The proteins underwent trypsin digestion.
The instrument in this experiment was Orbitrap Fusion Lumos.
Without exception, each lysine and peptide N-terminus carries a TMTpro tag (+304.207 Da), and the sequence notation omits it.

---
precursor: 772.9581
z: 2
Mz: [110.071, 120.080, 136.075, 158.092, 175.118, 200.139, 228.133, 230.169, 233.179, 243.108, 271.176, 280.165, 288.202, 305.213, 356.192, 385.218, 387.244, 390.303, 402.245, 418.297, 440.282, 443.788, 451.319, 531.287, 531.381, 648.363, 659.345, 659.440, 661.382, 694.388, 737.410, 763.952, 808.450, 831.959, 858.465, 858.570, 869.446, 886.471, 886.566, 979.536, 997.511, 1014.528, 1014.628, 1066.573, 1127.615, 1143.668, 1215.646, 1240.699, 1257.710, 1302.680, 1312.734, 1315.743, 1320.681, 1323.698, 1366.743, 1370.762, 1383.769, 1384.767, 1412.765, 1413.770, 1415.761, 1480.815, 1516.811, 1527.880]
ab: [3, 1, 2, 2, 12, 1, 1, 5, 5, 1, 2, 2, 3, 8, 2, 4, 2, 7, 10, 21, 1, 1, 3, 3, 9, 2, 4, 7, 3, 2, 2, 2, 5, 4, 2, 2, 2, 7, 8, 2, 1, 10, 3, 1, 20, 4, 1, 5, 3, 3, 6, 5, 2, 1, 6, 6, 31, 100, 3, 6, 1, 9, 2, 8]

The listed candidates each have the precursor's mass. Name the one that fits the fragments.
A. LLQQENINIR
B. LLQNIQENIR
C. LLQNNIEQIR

Chosen: B (LLQNIQENIR). A count of matched b and y ions gives 11 for A, 15 for B and 9 for C.

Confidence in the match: 0.99
Ions assigned: 175.118 (y1); 288.202 (y2); 402.245 (y3); 531.287 (y4); 659.345 (y5); 886.471 (y7); 1014.528 (y8); 1127.615 (y9); 418.297 (b1); 531.381 (b2); 659.440 (b3); 886.566 (b5); 1014.628 (b6); 1143.668 (b7); 1257.710 (b8); 158.092 (y1-NH3); 271.176 (y2-NH3); 385.218 (y3-NH3); 869.446 (y7-NH3); 997.511 (y8-NH3); 390.303 (a1); 858.570 (a5); 763.952 (precursor-H2O(2+)); 356.192 (LQN internal); 305.213 (whole tag)